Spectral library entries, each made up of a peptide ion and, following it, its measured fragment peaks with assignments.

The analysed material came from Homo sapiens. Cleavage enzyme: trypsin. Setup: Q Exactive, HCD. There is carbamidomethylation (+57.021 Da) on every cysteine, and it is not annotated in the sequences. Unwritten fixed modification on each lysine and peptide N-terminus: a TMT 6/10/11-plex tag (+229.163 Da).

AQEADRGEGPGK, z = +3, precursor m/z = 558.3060
173.1497, 9
175.1188, 9
229.0926, 10
230.1702, 100 intact tag
248.1809, 13
265.6781, 9 y3++
301.2073, 12 b1
312.1299, 9
358.2280, 8
376.2759, 27 y1
429.2652, 10 b2
433.2973, 27 y2
450.7415, 11 b6++
456.7412, 8
457.2610, 6
465.2721, 24 y7++
526.2424, 11
529.7762, 7
530.3511, 13 y3
530.7440, 8
543.7727, 9 b8++
587.3715, 80 y4
620.8519, 7
629.3463, 7 b4
658.3240, 13
688.4213, 24
722.3738, 11
730.3784, 7
744.3721, 25 b5
749.3798, 7
757.8919, 10
758.3922, 55
759.8947, 73
773.4346, 12 y6
961.4613, 7
1129.6814, 7
1132.2911, 8
1261.1034, 7
1358.6469, 23
1362.6670, 10
ID confidence: 99%

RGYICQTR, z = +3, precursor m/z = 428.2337
133.0429, 15 imm. C(cam)
136.0758, 100 imm. Y
141.0659, 16
153.0659, 5
158.0924, 23 y1-NH3
159.0766, 5
171.0765, 11
175.1190, 52 y1
187.0714, 5
193.6392, 5 b1++
230.1701, 63 intact tag
248.1806, 74
251.1025, 18
260.1601, 16
276.1662, 5 y2
289.6837, 15
302.7025, 15
344.2131, 8
346.2263, 21
369.2437, 6
376.2756, 85
394.7357, 11
395.2320, 5
404.2249, 9 y3
426.2411, 10
426.2659, 24 b2-NH3
440.2390, 13 b5++
448.7514, 18
487.3086, 23
505.3183, 50
517.2831, 4
561.3357, 22
564.2565, 42 y4
564.7878, 10
589.3295, 41 b3-NH3
607.2846, 4
668.3818, 11
677.3366, 5 y5
702.4115, 5 b4-NH3
897.4211, 9 y7
ID confidence: 99%

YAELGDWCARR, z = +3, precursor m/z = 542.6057
120.0810, 22
136.0757, 28 imm. Y
158.0922, 6 y1-NH3
159.0917, 54 imm. W
173.1493, 5
175.1190, 65 y1
211.1199, 12
230.1702, 100 intact tag
248.1806, 84
255.1453, 6
315.2592, 6
343.2542, 7
357.6606, 17
365.2387, 16 a1
366.1739, 11 y5-NH3++
374.6870, 85 y5++
376.2756, 49
385.2299, 11 y3-NH3
393.2341, 24 b1
436.2762, 5 a2
464.2704, 31 b2
489.3611, 11
521.2519, 25
545.2627, 23 y4-NH3
565.3198, 6 a3
592.2666, 16
593.3134, 63 b3
620.3065, 6
636.3578, 11
696.3531, 15
731.3408, 18 y5-NH3
735.3548, 6
735.8495, 11
736.3477, 14
748.3711, 6 y5
763.4185, 12 b5
846.3669, 6 y6-NH3
878.4472, 42 b6
903.3853, 19 y7-NH3
1216.5470, 6 y10-NH3
ID confidence: 99%

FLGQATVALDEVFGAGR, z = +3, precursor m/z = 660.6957
120.0809, 11 imm. F
155.0814, 11
157.1335, 12
158.0924, 15 y1-NH3
175.1189, 18 y1
201.1234, 12 int. TV
215.1138, 14 y2-NH3
229.1181, 15 int. LD
230.1699, 19 intact tag
232.1401, 14 y2
245.0765, 25 int. DE
338.2044, 19
343.1721, 12 y4-NH3
344.1451, 12 int. DEV
349.2435, 11 a1
360.1985, 40 y4
377.2382, 39 b1
406.7281, 12
415.2416, 54
424.2468, 21
450.7781, 18
464.7755, 22
490.2418, 14 y5-NH3
490.3224, 52 b2
507.2671, 60 y5
547.3438, 67 b3
564.3704, 32
606.3356, 40 y6
647.4075, 21 a4
675.4023, 100 b4
735.3778, 56 y7
746.4392, 64 b5
803.4584, 14
829.4764, 84 b6-H2O
847.4869, 58 b6
850.4051, 67 y8
946.5562, 16 b7
963.4888, 35 y9
1017.5938, 22 b8
1034.5264, 50 y10
ID confidence: 99%

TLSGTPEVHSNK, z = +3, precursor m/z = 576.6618
166.0611, 7
175.1188, 16
199.1077, 11 int. TP
225.0980, 11 int. HS
227.1025, 25 int. PE
230.1701, 90 intact tag
237.1344, 10 int. VH
248.1806, 20
304.1615, 9
322.2021, 7
331.2177, 21 b1
348.7029, 32 y4-H2O++
357.7080, 38 y4++
376.2755, 33 y1
398.2368, 8 y5-H2O++
444.3009, 15 b2
490.3184, 52 y2
520.2896, 8 y7++
531.3330, 19 b3
544.3098, 9
544.3480, 7
559.3380, 11 y3-H2O
570.9919, 7
587.3351, 9
588.3557, 34 b4
645.3737, 11
661.4085, 29 a5
671.3922, 21 b5-H2O
689.4027, 100 b5
696.3980, 10 y4-H2O
714.4095, 43 y4
813.4775, 7 y5
848.4359, 6
887.5037, 23 a7
897.4850, 7 b7-H2O
915.4974, 66 b7
986.5789, 11
997.4648, 13
1014.5660, 24 b8
1039.5721, 9 y7
ID confidence: 99%

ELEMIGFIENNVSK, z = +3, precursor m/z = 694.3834
120.0811, 53 imm. F
136.0759, 14
229.0930, 4 int. NN
230.1704, 35 intact tag
233.1649, 4
243.1338, 6 int. LE
248.1808, 14
359.2130, 13 b1
376.2759, 32 y1
451.7465, 4 y6-NH3++
462.3051, 5
463.3081, 100 y2
472.2974, 9 b2
503.2852, 8
562.3765, 22 y3
571.3654, 6
573.3444, 6 a3
601.3398, 52 b3
659.3927, 4 y4-NH3
666.3494, 8
676.4196, 11 y4
684.4503, 4
704.3861, 8 a4
731.3790, 4
732.3806, 69 b4
755.4865, 4
756.4929, 5
765.4176, 5
773.4363, 7 y5-NH3
790.4632, 11 y5
810.4437, 4
817.4703, 6 a5
836.4539, 5
845.4651, 27 b5
901.4887, 6 y6-H2O
902.4857, 100 b6
919.5038, 11 y6
1021.5591, 16 a7
1049.5547, 33 b7
1162.6410, 5 b8
ID confidence: 99%